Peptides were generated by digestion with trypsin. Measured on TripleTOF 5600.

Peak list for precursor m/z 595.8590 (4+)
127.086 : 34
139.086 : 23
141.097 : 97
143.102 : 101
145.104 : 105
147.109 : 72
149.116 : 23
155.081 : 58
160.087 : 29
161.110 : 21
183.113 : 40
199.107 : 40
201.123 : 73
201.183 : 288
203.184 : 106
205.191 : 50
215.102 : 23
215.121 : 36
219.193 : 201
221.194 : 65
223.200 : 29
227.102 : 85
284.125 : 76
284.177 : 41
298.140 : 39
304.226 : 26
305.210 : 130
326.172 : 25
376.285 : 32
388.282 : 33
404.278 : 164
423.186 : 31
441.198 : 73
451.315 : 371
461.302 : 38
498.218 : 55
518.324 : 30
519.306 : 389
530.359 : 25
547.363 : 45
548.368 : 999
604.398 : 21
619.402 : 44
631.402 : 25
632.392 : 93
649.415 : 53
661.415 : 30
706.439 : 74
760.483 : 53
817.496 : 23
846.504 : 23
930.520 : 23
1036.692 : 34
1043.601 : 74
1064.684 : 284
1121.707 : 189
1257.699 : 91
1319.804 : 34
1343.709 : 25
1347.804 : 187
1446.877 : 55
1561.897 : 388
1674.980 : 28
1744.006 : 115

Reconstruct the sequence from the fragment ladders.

Since the precursor at m/z 595.8590 has charge 4+, its neutral mass is 2379.407 Da.

The y ladder begins at 19.018 (water plus a proton) and is read from the C-terminus:
y1 451.315: +432.297 = K(+304.21)
y2 548.368: +97.053 = P
y3 619.402: +71.034 = A
y4 706.439: +87.037 = S
Delta mass, final y ion to intact peptide (MH+): 1673.98 = a stretch of undetermined residues

b fragments, read from the N-terminus, starting with one proton (1.007):
b1 404.278: +403.271 = V with the terminal +304.21
b2 519.306: +115.028 = D
b3 632.392: +113.086 = L/I
b4 1064.684: +432.292 = K(+304.21)
b5 1121.707: +57.023 = G
b7 1347.804: +226.097 = possibly E + P
b8 1446.877: +99.073 = V
b9 1561.897: +115.020 = D
b10 1674.980: +113.083 = L/I

Result: (itraq8)-VDLK(itraq8)G<226.097>VDLSAPK(itraq8), incomplete where a mass is shown. Leu and Ile weigh the same, so both are written L.

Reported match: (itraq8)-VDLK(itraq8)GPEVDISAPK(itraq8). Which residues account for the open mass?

226.097 = PE (calculated 226.095)
The whole peptide comes to 2379.414 Da, against 2379.407 measured.

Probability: 99%
Ion assignments: internal-GP-CO at 127.09, internal-GP at 155.08, internal-IS-H2O at 183.11, internal-PE-CO at 199.11, internal-IS at 201.12, internal-VD at 215.10, internal-PE at 227.10, internal-GPE at 284.13, intact tag at 305.21, internal-PEV at 326.17, a1 at 376.29, b1 at 404.28, internal-PEVD at 441.20, y1 at 451.32, b2 at 519.31, y2-H2O at 530.36, y2 at 548.37, a3 at 604.40, y3 at 619.40, b3 at 632.39, internal-DLK(itraq8) at 661.42, y4 at 706.44, a4 at 1036.69, b4 at 1064.68, b5 at 1121.71, a7 at 1319.80, b7 at 1347.80, b8 at 1446.88, b9 at 1561.90, b10 at 1674.98, b11-H2O at 1744.01